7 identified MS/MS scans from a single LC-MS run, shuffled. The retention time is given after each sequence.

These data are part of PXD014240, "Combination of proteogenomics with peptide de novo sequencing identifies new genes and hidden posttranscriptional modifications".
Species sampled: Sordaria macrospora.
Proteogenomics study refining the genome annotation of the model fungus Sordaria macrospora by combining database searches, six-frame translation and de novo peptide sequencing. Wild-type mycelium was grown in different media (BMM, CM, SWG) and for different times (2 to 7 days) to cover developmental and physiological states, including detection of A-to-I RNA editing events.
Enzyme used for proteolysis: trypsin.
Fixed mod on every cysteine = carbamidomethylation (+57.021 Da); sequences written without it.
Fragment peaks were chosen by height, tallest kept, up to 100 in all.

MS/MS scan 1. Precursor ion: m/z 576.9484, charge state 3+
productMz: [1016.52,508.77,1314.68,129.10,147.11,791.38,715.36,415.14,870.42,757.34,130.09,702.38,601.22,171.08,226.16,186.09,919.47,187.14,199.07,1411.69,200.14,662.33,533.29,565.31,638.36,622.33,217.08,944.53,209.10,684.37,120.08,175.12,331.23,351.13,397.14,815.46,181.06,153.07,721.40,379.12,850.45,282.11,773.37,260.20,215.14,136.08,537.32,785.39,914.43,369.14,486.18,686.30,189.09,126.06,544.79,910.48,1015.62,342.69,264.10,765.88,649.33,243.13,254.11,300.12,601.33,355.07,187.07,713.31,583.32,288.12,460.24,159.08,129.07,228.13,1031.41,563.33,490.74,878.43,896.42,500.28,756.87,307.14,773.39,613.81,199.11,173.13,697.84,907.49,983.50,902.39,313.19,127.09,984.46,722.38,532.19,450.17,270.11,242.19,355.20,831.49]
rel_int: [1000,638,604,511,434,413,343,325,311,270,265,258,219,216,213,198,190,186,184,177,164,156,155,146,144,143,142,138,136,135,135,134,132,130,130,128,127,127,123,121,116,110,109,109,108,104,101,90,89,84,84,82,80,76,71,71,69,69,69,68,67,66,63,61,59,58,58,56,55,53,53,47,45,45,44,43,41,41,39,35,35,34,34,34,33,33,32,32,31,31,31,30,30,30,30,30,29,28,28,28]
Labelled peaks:
| m/z | ion |
|---|---|
| 1016.52 | y9 |
| 508.77 | y9^2 |
| 1314.68 | y12 |
| 129.10 | y1-H2O |
| 147.11 | y1 |
| 791.38 | y7 |
| 715.36 | y13^2 |
| 415.14 | b4 |
| 130.09 | y1-NH3 |
| 171.08 | a2 |
| 226.16 | internal PK |
| 186.09 | internal AN |
| 919.47 | y8 |
| 199.07 | b2 |
| 1411.69 | y13-H2O |
| 200.14 | internal NL-CO |
| 662.33 | y6 |
| 533.29 | y5 |
| 565.31 | y10^2 |
| 622.33 | y11^2 |
| 217.08 | internal TD |
| 331.23 | y3 |
| 397.14 | b4-H2O |
| 181.06 | b2-H2O |
| 282.11 | b3-H2O |
| 773.37 | y7-H2O |
| 260.20 | y2 |
| 486.18 | b5 |
| 686.30 | internal PKEESD |
| 189.09 | internal ST |
| 765.88 | y14^2 |
| 649.33 | y12-NH3^2 |
| 300.12 | b3 |
| 187.07 | internal DA |
| 713.31 | b7 |
| 288.12 | internal TDA |
| 460.24 | y8^2 |
| 159.08 | internal DA-CO |
| 228.13 | internal NL |
| 756.87 | y14-H2O^2 |
| 613.81 | y11-NH3^2 |
| 270.11 | internal TDA-H2O |
| 242.19 | y2-H2O |
| 355.20 | internal PKE |
Suggested sequence: [Gln->pyro-Glu]-QSTDANLPKEESDAIK
Confidence in the match: 99%
Not ruled out: nothing close
Eluted at 34.7 min

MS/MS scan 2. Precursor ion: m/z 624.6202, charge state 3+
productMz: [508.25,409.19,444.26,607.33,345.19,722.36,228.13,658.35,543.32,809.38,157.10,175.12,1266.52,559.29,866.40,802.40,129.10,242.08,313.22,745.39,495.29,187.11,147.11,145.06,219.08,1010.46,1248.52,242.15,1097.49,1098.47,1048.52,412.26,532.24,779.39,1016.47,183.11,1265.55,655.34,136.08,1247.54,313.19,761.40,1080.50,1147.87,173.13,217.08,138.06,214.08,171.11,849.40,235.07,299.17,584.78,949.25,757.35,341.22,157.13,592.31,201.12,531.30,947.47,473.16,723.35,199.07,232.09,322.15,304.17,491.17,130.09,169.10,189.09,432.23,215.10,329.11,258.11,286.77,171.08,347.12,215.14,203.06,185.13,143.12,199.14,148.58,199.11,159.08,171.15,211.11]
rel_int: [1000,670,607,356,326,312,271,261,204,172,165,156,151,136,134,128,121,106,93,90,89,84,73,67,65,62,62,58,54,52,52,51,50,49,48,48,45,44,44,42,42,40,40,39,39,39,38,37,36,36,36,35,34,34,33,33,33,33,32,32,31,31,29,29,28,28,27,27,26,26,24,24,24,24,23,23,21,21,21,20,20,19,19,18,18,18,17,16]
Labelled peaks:
| m/z | ion |
|---|---|
| 508.25 | y4 |
| 409.19 | y3 |
| 444.26 | y4-CH4SO |
| 607.33 | y5 |
| 345.19 | y3-CH4SO |
| 722.36 | y6 |
| 228.13 | b3 |
| 658.35 | y6-CH4SO |
| 543.32 | y5-CH4SO |
| 809.38 | y7 |
| 157.10 | b2 |
| 175.12 | y1 |
| 559.29 | b6 |
| 866.40 | y8 |
| 802.40 | y8-CH4SO |
| 129.10 | a2 |
| 313.22 | a4 |
| 495.29 | b6-CH4SO |
| 187.11 | internal VS |
| 145.06 | internal SG |
| 219.08 | internal AM[Oxidation] |
| 1010.46 | y10 |
| 242.15 | internal GAL |
| 1097.49 | y11 |
| 412.26 | b5 |
| 1265.55 | b14 |
| 1247.54 | b14-H2O |
| 313.19 | internal GALA |
| 217.08 | internal SE |
| 214.08 | internal SGS-H2O |
| 235.07 | internal M[Oxidation]S |
| 757.35 | b8-H2O |
| 341.22 | b4 |
| 157.13 | internal AL-CO |
| 531.30 | a6 |
| 199.07 | internal SE-H2O |
| 232.09 | internal SGS |
| 322.15 | y2 |
| 304.17 | y5^2 |
| 169.10 | internal VS-H2O |
| 189.09 | internal SE-CO |
| 215.10 | internal DV |
| 347.12 | internal SGSD |
| 203.06 | internal SD |
| 185.13 | internal AL |
| 199.14 | internal VV |
| 171.15 | internal VV-CO |
Suggested sequence: VGALAM[Oxidation]SESGSGSDVVSM[Oxidation]R
Confidence in the match: 99%
Not ruled out: nothing close
Eluted at 29.5 min

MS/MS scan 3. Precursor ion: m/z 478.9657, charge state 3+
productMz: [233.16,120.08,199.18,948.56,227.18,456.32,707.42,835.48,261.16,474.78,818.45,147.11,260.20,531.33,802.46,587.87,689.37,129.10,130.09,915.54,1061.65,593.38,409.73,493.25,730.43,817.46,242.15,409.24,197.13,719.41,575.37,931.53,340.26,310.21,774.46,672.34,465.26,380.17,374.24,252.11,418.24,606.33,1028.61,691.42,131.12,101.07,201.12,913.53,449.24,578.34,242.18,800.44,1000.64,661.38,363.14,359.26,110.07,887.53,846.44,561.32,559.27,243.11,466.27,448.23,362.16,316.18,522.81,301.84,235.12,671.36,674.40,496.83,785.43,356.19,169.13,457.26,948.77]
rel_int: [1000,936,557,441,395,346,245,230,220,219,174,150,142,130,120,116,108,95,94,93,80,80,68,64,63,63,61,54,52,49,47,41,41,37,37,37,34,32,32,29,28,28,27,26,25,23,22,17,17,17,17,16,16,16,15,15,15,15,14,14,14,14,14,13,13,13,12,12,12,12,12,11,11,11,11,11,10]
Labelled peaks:
| m/z | ion |
|---|---|
| 233.16 | a2 |
| 120.08 | imm. F |
| 199.18 | internal IL-CO |
| 948.56 | y8 |
| 227.18 | internal IL |
| 456.32 | y4 |
| 707.42 | y6 |
| 835.48 | y7 |
| 261.16 | b2 |
| 474.78 | y8^2 |
| 818.45 | y7-NH3 |
| 147.11 | y1 |
| 260.20 | y2 |
| 531.33 | y9^2 |
| 587.87 | y10^2 |
| 129.10 | y1-H2O |
| 130.09 | y1-NH3 |
| 1061.65 | y9 |
| 593.38 | y5 |
| 409.73 | y7-NH3^2 |
| 493.25 | internal LQNH |
| 242.15 | internal LQ |
| 197.13 | internal PV |
| 931.53 | y8-NH3 |
| 340.26 | internal ILL |
| 310.21 | internal PVL |
| 380.17 | internal QNH |
| 374.24 | b3 |
| 252.11 | internal NH |
| 418.24 | y7^2 |
| 101.07 | imm. Q |
| 242.18 | y2-H2O |
| 359.26 | y3 |
| 110.07 | imm. H |
| 243.11 | internal QN |
| 466.27 | y8-NH3^2 |
| 448.23 | internal NHPV |
| 235.12 | internal HP |
| 169.13 | internal PV-CO |
Suggested sequence: FILLLQNHPVLK
Confidence in the match: 99%
Not ruled out: nothing close
Eluted at 63.5 min

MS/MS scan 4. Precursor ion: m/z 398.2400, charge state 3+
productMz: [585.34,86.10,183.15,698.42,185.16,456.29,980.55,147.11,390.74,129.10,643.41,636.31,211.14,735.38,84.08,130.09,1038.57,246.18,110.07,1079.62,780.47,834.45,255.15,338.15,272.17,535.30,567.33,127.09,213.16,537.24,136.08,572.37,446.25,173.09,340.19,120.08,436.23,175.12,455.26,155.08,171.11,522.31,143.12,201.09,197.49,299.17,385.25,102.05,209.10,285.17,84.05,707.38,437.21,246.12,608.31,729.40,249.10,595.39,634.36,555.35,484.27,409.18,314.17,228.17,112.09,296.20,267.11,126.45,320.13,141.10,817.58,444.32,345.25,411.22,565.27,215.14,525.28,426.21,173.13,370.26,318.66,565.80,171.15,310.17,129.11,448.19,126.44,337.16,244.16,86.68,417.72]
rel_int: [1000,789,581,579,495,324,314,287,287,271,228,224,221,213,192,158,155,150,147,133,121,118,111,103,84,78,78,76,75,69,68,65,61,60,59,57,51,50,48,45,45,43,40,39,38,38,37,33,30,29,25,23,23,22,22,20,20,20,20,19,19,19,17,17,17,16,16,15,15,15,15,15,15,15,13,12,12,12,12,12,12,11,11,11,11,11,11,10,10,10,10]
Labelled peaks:
| m/z | ion |
|---|---|
| 86.10 | imm. L/I |
| 185.16 | a2 |
| 980.55 | y9 |
| 147.11 | y1 |
| 390.74 | y7^2 |
| 129.10 | y1-H2O |
| 643.41 | y6 |
| 84.08 | imm. K-NH3 |
| 130.09 | y1-NH3 |
| 246.18 | y2 |
| 110.07 | imm. H |
| 1079.62 | y10 |
| 780.47 | y7 |
| 338.15 | internal AEH |
| 213.16 | b2 |
| 572.37 | y5 |
| 446.25 | y8-H2O^2 |
| 436.23 | internal HAQV |
| 455.26 | y8^2 |
| 299.17 | internal AQV |
| 102.05 | imm. E |
| 84.05 | imm. E-H2O |
| 437.21 | internal VAEH |
| 555.35 | y5-NH3 |
| 228.17 | y2-H2O |
| 320.13 | internal AEH-H2O |
| 444.32 | y4 |
| 345.25 | y3 |
| 173.13 | y3^2 |
Suggested sequence: LVAEHAQVVVK
Confidence in the match: 99%
Not ruled out: nothing close
Eluted at 17.0 min

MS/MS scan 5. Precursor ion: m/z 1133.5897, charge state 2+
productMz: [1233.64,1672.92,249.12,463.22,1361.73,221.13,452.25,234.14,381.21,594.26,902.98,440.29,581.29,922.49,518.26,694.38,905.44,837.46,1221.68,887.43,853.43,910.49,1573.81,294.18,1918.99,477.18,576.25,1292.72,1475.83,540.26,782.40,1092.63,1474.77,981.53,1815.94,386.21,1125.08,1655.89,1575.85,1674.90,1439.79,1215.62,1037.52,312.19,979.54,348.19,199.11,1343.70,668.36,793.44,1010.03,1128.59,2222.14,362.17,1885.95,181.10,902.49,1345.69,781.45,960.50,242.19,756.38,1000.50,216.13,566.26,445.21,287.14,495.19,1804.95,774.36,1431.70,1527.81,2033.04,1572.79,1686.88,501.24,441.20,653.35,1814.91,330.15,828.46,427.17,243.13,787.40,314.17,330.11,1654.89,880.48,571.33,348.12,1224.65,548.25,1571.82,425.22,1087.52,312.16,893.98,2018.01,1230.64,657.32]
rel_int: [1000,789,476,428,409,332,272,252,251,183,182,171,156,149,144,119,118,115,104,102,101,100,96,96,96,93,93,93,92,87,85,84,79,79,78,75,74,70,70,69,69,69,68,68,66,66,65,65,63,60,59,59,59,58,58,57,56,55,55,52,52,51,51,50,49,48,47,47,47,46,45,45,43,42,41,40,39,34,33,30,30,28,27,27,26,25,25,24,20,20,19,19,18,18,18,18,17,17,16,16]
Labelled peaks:
| m/z | ion |
|---|---|
| 1233.64 | y11 |
| 1672.92 | y15 |
| 249.12 | b2 |
| 463.22 | b4 |
| 1361.73 | y12 |
| 221.13 | a2 |
| 452.25 | y4 |
| 234.14 | y2 |
| 381.21 | y3 |
| 594.26 | b5 |
| 440.29 | internal PTIK |
| 581.29 | y5 |
| 922.49 | y8 |
| 694.38 | y6 |
| 905.44 | b8 |
| 887.43 | b8-H2O |
| 294.18 | internal PTI-H2O |
| 1918.99 | y17 |
| 576.25 | b5-H2O |
| 1125.08 | parent-NH3^2 |
| 1655.89 | y15-NH3 |
| 1575.85 | y14 |
| 1215.62 | y11-H2O |
| 1037.52 | y9 |
| 312.19 | internal PTI |
| 348.19 | b3 |
| 199.11 | internal PT |
| 793.44 | y7 |
| 362.17 | internal FVD |
| 1885.95 | b17 |
| 181.10 | internal PT-H2O |
| 242.19 | internal IK |
| 216.13 | y2-H2O |
| 566.26 | a5 |
| 445.21 | b4-H2O |
| 2033.04 | b18 |
| 1572.79 | b14 |
| 441.20 | internal PVDE |
| 653.35 | internal PVDEVL |
| 1814.91 | b16 |
| 330.15 | internal MPT |
| 243.13 | internal LE |
| 314.17 | internal LEA |
| 1654.89 | y15-H2O |
| 312.16 | internal PVD |
Suggested sequence: TFVDMPTIKPVDEVLEAFSK
Confidence in the match: 99%
Not ruled out: nothing close
Eluted at 94.4 min

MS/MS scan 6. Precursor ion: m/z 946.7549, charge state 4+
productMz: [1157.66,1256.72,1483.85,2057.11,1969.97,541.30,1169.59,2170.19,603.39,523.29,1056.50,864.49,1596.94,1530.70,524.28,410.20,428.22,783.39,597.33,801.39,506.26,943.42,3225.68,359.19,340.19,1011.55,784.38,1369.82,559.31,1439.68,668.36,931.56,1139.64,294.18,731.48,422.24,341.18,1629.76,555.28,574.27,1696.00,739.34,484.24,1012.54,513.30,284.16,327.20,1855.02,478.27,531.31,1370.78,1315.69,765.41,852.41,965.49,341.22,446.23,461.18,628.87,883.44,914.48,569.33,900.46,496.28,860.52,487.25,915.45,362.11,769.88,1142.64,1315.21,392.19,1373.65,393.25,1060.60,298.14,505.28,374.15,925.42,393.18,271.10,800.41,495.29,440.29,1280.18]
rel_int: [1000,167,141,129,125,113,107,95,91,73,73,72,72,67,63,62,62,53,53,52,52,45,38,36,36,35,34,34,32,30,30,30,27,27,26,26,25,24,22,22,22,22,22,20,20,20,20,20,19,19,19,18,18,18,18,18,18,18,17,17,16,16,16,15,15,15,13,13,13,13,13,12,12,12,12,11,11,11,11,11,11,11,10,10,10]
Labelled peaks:
| m/z | ion |
|---|---|
| 1157.66 | y10 |
| 1256.72 | y11 |
| 1483.85 | y13 |
| 2057.11 | y18 |
| 541.30 | b6-H2O |
| 2170.19 | y19 |
| 603.39 | y5 |
| 1596.94 | y14 |
| 428.22 | b5-H2O |
| 597.33 | internal PLESGI |
| 3225.68 | y29 |
| 359.19 | b4 |
| 340.19 | internal PLE |
| 1369.82 | y12 |
| 559.31 | b6 |
| 931.56 | y8 |
| 1139.64 | y10-H2O |
| 294.18 | y2 |
| 731.48 | y6 |
| 341.18 | b4-H2O |
| 555.28 | internal PEAEK |
| 1696.00 | y15 |
| 484.24 | internal PLESG |
| 327.20 | internal VIN |
| 531.31 | a6 |
| 446.23 | b5 |
| 461.18 | internal SNCV |
| 628.87 | y11^2 |
| 860.52 | y7 |
| 362.11 | internal SNC |
| 1315.21 | y23^2 |
| 393.25 | y3 |
| 1060.60 | y9 |
| 298.14 | internal PEA |
| 374.15 | internal NCV |
| 495.29 | y13^3 |
| 440.29 | internal VINL |
Suggested sequence: GSITSIPLESGIADCIISNCVINLVPEAEKPLVFK
Confidence in the match: 99%
Not ruled out: nothing close
Eluted at 108.7 min

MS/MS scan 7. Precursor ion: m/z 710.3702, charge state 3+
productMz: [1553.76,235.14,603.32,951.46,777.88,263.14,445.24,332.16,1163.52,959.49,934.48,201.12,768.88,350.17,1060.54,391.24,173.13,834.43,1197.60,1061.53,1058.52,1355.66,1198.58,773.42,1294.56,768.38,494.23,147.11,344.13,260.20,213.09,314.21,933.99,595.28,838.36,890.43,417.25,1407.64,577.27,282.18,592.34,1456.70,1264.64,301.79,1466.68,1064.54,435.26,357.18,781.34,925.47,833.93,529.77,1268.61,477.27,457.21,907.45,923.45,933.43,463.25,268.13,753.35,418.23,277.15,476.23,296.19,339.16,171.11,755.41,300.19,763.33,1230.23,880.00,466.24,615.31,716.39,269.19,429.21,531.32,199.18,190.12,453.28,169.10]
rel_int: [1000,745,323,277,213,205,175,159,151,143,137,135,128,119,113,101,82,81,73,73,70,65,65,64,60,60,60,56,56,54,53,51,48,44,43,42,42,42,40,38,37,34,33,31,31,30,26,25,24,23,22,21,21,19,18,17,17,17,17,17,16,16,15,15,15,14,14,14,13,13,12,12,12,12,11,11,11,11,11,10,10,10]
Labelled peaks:
| m/z | ion |
|---|---|
| 1553.76 | y15 |
| 235.14 | a2 |
| 603.32 | y5 |
| 263.14 | b2 |
| 445.24 | b4-H2O |
| 332.16 | b3-H2O |
| 959.49 | y9 |
| 201.12 | internal SL |
| 768.88 | y15-NH3^2 |
| 350.17 | b3 |
| 1060.54 | y10 |
| 391.24 | y3 |
| 173.13 | internal SL-CO |
| 1197.60 | y11 |
| 1355.66 | y13 |
| 773.42 | y7 |
| 768.38 | y15-H2O^2 |
| 494.23 | internal PTSAH |
| 147.11 | y1 |
| 344.13 | internal PDM |
| 260.20 | y2 |
| 213.09 | internal PD |
| 314.21 | internal SLI |
| 933.99 | y18^2 |
| 595.28 | internal PTSAHT |
| 282.18 | internal VSL-H2O |
| 1456.70 | y14 |
| 435.26 | a4 |
| 357.18 | internal PTSA |
| 925.47 | y18-NH3^2 |
| 833.93 | y16^2 |
| 1268.61 | y12 |
| 457.21 | internal IPDM |
| 463.25 | b4 |
| 296.19 | internal SLI-H2O |
| 171.11 | internal GI |
| 755.41 | y7-H2O |
| 300.19 | internal VSL |
Suggested sequence: YVSLIPTSAHTGEGIPDMLK
Confidence in the match: 99%
Not ruled out: nothing close
Eluted at 67.2 min